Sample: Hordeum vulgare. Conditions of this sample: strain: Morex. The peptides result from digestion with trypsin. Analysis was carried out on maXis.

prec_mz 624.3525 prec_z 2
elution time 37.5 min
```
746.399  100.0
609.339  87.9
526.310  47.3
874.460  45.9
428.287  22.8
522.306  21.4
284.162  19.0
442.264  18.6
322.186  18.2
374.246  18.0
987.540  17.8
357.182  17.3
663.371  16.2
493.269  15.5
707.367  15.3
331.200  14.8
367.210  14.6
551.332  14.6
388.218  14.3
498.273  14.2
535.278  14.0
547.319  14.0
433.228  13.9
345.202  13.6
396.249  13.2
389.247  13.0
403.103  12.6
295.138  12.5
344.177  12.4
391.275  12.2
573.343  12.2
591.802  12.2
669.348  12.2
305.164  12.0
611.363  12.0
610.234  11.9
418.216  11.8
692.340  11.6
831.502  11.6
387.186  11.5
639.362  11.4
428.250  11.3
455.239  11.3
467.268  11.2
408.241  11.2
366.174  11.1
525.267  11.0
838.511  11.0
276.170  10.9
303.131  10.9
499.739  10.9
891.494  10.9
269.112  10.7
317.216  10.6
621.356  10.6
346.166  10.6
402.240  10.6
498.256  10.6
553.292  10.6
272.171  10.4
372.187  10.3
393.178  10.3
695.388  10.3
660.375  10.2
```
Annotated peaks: 322.19 -> y(2)+ +FR, 522.31 -> y(4)+ +SL, 609.34 -> y(5)+ +S, 746.40 -> y(6)+ +H, 874.46 -> y(7)+ +Q, 987.54 -> y(8)+ +I, 374.25 -> b(3)+ +IFI, 639.36 -> b(5)+ +QH, 305.16 -> y(2)-NH3+, 621.36 -> b(5)-H2O+
Possible sequences:
  IFIQHSSLFR (very strong)
Modifications: none
Formula: C59H90N16O14
Monoisotopic mass: 1246.6822 Da
Mass error: +6.6 ppm
Explained intensity: 32%
Cleavages seen: 6 of 9
Order not shown by the fragments: I1-F2, S7-L8, F9-R10